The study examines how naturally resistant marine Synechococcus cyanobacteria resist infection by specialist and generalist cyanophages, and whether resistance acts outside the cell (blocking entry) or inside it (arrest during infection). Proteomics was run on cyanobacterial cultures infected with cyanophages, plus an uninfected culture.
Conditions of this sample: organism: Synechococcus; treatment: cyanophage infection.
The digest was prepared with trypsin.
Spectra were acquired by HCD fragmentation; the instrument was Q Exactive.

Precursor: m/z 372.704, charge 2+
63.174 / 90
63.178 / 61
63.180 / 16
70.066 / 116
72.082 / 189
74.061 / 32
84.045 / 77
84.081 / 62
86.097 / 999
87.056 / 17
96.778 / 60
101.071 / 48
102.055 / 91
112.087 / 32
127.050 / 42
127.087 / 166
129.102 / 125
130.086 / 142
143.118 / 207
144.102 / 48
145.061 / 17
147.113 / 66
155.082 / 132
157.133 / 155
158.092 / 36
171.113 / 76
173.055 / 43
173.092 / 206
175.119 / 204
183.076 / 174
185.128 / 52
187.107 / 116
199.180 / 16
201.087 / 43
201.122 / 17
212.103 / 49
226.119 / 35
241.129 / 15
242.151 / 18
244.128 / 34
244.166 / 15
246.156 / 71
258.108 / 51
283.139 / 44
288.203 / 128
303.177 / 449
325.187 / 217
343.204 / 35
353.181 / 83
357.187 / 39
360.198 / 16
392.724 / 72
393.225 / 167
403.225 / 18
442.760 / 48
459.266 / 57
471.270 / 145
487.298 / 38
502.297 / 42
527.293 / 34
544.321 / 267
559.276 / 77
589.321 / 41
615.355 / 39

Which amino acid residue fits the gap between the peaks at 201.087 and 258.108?
Gap of 57.021 observed, consistent with residue mass 57.021 for glycine (G).

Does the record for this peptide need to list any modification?
Negative.

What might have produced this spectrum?
EAGLAGAR [0.95]

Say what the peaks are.
mz,ion
175.12,y1
246.16,y2
303.18,y3
487.30,y5
544.32,y6
615.36,y7
201.09,b2
258.11,b3
158.09,y1-NH3
357.19,y4-NH3
527.29,y6-NH3
183.08,b2-H2O
353.18,b4-H2O
102.06,a1
173.09,a2
143.12,int GL-CO
157.13,int LA-CO
171.11,int GL
185.13,int LA
242.15,int AGL
84.05,immonium E-H2O
86.10,immonium L/I
112.09,immonium R-NH3